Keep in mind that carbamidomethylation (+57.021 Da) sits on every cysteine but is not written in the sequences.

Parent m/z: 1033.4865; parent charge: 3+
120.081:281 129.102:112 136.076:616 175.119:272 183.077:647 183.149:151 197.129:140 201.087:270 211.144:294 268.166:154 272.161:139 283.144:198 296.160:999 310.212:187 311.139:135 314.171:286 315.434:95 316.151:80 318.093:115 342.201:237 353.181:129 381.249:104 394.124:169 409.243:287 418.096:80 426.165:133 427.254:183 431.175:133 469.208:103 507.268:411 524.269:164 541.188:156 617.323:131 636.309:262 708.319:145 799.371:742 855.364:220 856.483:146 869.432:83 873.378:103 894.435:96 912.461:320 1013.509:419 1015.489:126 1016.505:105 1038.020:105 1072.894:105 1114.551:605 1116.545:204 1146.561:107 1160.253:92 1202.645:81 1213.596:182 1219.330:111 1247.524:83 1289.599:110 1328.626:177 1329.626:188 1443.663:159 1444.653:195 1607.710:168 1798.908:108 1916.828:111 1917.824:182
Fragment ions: y1 (175.12), y4 (507.27), y5 (636.31), y6 (799.37), y7 (912.46), y8 (1013.51), y9 (1114.55), y12 (1443.66), b2 (201.09), b3 (314.17), b4 (427.25), b8 (873.38), y7-H2O (894.44), b2-H2O (183.08), b3-H2O (296.16), b4-H2O (409.24), b5-H2O (524.27), b8-H2O (855.36), PL-CO internal (183.15), PL internal (211.14), YF-CO internal (283.14), PLV internal (310.21), YF internal (311.14), LDS internal (316.15), DSD internal (318.09), LLD internal (342.20), YDD internal (394.12), FYD internal (426.17), LDSD internal (431.18), imm. F (120.08), imm. Y (136.08)
ID: (+42.01)-SALLDSDEPLVYFYDDVTTLYEGFQR - almost certain, 99%
Calculated mass: 3097.4444 Da | Precursor mass error: -2.2 ppm | Matched intensity: 68% | Cleavages seen: 12 of 25 | Species: Homo sapiens | Measured neutral mass: 3097.438 Da

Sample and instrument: Sample origin: Homo sapiens. The sample: clinical group: histologically normal; time: adult; material: heart; extract: SDS-PAGE gel protein fractionation; method: gel fractionation, LTQ Orbitrap Elite; fraction: 10. The enzyme used for digestion was trypsin. Fragmentation technique: HCD.